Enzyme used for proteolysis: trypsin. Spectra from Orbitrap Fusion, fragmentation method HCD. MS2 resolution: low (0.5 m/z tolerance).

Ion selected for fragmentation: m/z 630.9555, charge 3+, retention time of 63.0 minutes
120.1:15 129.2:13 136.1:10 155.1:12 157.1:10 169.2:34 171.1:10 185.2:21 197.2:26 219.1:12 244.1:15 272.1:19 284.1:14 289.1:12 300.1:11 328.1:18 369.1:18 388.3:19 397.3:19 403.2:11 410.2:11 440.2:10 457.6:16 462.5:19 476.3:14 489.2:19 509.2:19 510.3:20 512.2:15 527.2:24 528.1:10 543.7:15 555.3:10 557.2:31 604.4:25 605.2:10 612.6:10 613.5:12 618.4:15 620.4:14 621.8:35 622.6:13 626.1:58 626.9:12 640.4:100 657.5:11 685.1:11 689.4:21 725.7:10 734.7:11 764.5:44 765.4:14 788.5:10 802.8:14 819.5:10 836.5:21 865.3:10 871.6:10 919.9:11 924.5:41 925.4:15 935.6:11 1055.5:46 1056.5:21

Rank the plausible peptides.
QDPSVIPVMC(+57.02)C(+57.02)DTVNR
Match confidence: high

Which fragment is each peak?
244.1 (b2), 289.1 (y2), 388.3 (y3), 410.2 (b4-H2O), 510.3 (b5-NH3), 527.2 (b5), 528.1 (b5 isotope), 555.3 (b10-H2O++), 604.4 (y5), 626.1 (y10++), 640.4 (b6), 764.5 (y6), 765.4 (y6 isotope), 836.5 (b8), 924.5 (y7), 925.4 (y7 isotope), 1055.5 (y8), 1056.5 (y8 isotope)

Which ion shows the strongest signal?
What appears at m/z 640.4 is b6, namely the first 6 residues (QDPSVI), charge 1+.

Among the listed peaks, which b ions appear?
b2, b5, b6 and b8.